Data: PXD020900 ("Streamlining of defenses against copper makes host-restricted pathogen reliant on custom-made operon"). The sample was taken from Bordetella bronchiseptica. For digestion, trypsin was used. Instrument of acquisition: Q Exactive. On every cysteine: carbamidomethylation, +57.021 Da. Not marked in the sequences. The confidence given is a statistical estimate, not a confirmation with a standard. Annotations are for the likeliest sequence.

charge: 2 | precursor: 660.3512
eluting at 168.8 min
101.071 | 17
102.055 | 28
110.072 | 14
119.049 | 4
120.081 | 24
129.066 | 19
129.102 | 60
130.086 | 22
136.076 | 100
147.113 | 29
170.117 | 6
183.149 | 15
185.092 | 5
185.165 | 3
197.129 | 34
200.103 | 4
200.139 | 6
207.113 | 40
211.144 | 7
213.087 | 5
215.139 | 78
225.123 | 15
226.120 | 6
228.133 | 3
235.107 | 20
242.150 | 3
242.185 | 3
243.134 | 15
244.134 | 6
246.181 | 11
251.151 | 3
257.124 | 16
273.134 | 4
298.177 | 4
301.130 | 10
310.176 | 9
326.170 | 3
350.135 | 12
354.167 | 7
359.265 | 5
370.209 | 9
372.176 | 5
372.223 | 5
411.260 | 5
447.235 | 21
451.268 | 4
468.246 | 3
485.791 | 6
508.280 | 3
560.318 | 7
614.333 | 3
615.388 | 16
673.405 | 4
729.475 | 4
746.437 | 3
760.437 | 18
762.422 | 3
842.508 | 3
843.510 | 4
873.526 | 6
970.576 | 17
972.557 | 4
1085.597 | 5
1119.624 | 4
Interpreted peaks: y1 147.11, y2 310.18, y3 447.24, y4 560.32, y5 673.41, y6 760.44, y7 873.53, y8 970.58, y8 2+ 485.79, y9 1085.60, b2 235.11, b3 350.14, y1-H2O 129.10, y1-NH3 130.09, a2 207.11, int. PLS 298.18, int. DPL 326.17, int. PLSL 411.26, int. SLIH 451.27, imm. H 110.07, imm. Y 136.08
Best candidate: YADPLSLIHYK
Posterior probability: 99%
Other possibilities: nothing close
Modified residues: none; Monoisotopic mass: 1318.6921 Da; Mass error: -3.2 ppm; Matched intensity: 48%; Bond coverage: 9 of 10; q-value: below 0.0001; Source protein: Large ribosomal subunit protein uL4 (rplD, Q7WRC4); Residues: 178-188; Species: Bordetella bronchiseptica; Precursor neutral mass: 1318.688 Da; Order not fixed by the main ion series: Y1-A2